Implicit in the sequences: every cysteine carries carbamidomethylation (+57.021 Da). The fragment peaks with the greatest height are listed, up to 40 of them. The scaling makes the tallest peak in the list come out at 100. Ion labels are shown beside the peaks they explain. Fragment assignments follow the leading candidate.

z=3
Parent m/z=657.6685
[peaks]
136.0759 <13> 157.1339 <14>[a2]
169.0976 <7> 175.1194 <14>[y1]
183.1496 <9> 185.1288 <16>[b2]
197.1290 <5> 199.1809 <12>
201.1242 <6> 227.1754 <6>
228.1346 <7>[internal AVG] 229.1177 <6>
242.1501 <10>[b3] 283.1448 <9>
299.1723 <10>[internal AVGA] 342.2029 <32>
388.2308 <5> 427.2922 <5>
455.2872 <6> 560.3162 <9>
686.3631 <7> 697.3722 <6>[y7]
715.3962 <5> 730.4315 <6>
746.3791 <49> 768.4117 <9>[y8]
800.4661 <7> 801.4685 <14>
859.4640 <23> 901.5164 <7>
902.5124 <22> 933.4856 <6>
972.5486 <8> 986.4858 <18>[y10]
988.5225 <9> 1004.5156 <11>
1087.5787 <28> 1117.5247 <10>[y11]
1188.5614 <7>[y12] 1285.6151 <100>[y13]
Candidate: IAGFSPIPAMSMASHAVGAR - very likely
PTMs: none | Calculated mass: 1969.9866 Da | Matched intensity: 40% | Backbone bonds with an ion: 9 of 19 | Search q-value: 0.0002

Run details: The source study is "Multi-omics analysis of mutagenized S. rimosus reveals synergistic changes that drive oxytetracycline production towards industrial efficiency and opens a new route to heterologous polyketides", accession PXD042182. The sample was sourced from Streptomyces rimosus subsp. rimosus. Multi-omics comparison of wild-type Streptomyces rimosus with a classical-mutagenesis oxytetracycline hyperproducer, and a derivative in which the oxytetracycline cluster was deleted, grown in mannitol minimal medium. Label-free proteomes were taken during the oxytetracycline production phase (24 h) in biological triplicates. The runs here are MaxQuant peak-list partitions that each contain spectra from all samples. The sample: material: cells. The digest was prepared with trypsin. Instrument of acquisition: Q Exactive HF. Fragment m/z values are singly charged equivalents where a charge could be assigned, and as recorded otherwise.